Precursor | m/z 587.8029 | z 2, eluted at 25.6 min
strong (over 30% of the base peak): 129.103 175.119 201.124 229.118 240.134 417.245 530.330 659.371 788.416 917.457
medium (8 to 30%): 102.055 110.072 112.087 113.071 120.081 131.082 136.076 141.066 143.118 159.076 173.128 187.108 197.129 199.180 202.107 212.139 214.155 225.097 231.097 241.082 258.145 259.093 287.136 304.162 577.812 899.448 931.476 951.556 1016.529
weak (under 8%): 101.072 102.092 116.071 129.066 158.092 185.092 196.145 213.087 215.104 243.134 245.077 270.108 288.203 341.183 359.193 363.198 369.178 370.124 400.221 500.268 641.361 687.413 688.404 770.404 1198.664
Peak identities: y1 +R 175.119, y2 +E 304.162, y3 +I 417.245, y4 +I 530.330, y5 +E 659.371, y6 +E 788.416, y7 +E 917.457, y8 +V 1016.529, b2 +GT 159.076, b3 +V 258.145, y1-NH3 158.092, y2-NH3 287.136, y3-NH3 400.221, y5-H2O 641.361, y6-H2O 770.404, y7-H2O 899.448, b2-H2O 141.066, b3-H2O 240.134, b4-H2O 369.178, a2 131.082, TV-CO internal 173.128, TV internal 201.124, VE internal 229.118, EE-CO internal 231.097, EE-H2O internal 241.082, EI internal 243.134, EE internal 259.093, immonium E 102.055, immonium R-NH3 112.087
Top candidate: GTVEEEIIER (confident)
Mods: none
Molecular formula: C49H83N13O20
Precursor error: +3.0 ppm
Intensity explained: 73%
Backbone bonds with an ion: 8 of 9
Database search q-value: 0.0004
Protein: Chromodomain-helicase-DNA-binding protein 2 (CHD2, O14647)
Protein positions: 919-928
Organism: Homo sapiens
Neutral mass: 1173.591 Da

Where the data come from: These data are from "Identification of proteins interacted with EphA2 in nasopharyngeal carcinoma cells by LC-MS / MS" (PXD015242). The analysed material came from Homo sapiens. NP-40 lysates of 5-8F cells; anti-EphA2 co-immunoprecipitation with Protein G-Sepharose; SDS-PAGE with Coomassie staining; gel bands excised and in-gel trypsin digested; nanoLC-MS/MS on Q Exactive; Mascot search against Swiss-Prot human. Sample details: strain: 5-8F nasopharyngeal carcinoma cell line; material: cell lysate; health: nasopharyngeal carcinoma; extract: anti-EphA2 co-immunoprecipitate, SDS-PAGE in-gel tryptic digest. Proteolysis was carried out with trypsin. The measurements used Q Exactive as the mass spectrometer and HCD for fragmentation.